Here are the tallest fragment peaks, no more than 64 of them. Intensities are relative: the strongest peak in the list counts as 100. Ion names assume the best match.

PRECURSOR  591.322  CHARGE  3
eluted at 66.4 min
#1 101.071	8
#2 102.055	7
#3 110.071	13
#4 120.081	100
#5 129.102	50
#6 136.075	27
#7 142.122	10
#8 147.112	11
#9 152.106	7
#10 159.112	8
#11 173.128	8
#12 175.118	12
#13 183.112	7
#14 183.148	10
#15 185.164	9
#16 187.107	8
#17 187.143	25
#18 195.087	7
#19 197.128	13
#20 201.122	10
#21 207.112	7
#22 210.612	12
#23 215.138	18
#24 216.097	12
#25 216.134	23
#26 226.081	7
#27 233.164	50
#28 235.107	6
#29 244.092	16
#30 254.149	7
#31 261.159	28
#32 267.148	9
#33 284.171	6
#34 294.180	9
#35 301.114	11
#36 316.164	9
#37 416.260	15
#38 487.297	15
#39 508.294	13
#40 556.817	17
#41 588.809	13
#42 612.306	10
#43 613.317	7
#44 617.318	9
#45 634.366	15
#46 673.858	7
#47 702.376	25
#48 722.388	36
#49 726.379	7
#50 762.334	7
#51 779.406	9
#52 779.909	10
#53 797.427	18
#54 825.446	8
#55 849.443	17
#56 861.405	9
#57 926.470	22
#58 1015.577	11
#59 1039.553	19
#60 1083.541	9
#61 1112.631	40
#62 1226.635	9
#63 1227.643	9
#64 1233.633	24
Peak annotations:
175.118: y1
416.260: y4
487.297: y5
634.366: y6
797.427: y7
926.470: y8
1039.553: y9
588.809: y10(2+)
1233.633: y11
617.318: y11(2+)
673.858: y12(2+)
722.388: y13(2+)
779.406: y14(2+)
215.138: b2
197.128: b2-H2O
187.143: a2
195.087: internal-GH
216.097: internal-TN
102.055: imm(E)
110.071: imm(H)
120.081: imm(F)
136.075: imm(Y)
779.909: y14(2+) isotope
Match: LTNPIGHLEYFAGIAR (almost certain, 99%)
Modified residues: none; Molecular formula: C82H126N22O22; Theoretical neutral mass: 1770.9417 Da; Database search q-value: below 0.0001; Neutral mass: 1770.944 Da

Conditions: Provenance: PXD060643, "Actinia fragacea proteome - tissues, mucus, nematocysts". Source species: Actinia fragacea. Experimental condition: material: nematocysts; extract: SDT buffer protein extract, trypsin digest. Proteolysis: trypsin. Acquisition was done on Q Exactive HF.